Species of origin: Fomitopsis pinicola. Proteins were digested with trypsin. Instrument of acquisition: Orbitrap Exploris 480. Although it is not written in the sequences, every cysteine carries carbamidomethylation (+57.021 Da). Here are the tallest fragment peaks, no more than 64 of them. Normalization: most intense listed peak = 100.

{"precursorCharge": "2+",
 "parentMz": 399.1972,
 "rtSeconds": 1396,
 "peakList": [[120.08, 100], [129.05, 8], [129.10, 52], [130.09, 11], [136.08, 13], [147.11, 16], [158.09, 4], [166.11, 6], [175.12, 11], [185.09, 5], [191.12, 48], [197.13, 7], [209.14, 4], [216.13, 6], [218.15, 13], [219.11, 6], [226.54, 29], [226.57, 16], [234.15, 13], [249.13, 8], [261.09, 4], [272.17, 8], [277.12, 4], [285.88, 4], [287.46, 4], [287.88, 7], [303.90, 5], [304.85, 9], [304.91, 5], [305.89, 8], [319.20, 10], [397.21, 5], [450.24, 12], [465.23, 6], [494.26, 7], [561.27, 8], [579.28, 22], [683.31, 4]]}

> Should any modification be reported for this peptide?
No reportable modification.

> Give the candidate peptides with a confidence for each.
AFEMTAK
Conf.: 0.99

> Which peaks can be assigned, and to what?
120.08: imm F
129.10: y1-18
130.09: y1-17
147.11: y1
191.12: a2
218.15: y2
219.11: b2
249.13: int(FE-28)
261.09: int(EM)
277.12: int(FE)
319.20: y3
450.24: y4
561.27: y5-18
579.28: y5

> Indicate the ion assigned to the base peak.
The ion at m/z 120.08 is imm F, corresponding to the immonium ion of phenylalanine.

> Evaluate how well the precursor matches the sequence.
+1.2 ppm, based on a calculated m/z of 399.1967.